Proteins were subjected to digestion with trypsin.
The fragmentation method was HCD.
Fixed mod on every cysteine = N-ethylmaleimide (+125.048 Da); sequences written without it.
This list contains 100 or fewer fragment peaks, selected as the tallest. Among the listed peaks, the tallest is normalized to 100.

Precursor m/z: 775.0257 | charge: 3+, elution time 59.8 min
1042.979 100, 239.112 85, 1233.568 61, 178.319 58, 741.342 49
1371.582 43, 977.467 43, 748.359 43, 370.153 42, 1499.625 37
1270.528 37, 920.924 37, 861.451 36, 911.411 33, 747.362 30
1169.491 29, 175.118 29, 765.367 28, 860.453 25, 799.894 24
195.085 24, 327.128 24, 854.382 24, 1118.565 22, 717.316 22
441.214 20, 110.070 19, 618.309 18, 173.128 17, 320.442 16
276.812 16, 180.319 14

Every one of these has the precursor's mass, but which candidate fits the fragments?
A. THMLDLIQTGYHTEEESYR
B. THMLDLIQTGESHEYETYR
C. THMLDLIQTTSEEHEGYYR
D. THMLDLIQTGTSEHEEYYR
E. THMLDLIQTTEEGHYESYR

Candidate E.

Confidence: near certain, 99%
Peak identities:
m/z 110.070: Imm-H
m/z 175.118: y1
m/z 195.085: internal GH
m/z 239.112: b2
m/z 370.153: b3
m/z 717.316: y5
m/z 741.342: y18^3+
m/z 854.382: y6
m/z 911.411: y7
m/z 920.924: y15^2+
m/z 977.467: y16^2+
m/z 1042.979: y17^2+
m/z 1169.491: y9
m/z 1270.528: y10
m/z 1371.582: y11
m/z 1499.625: y12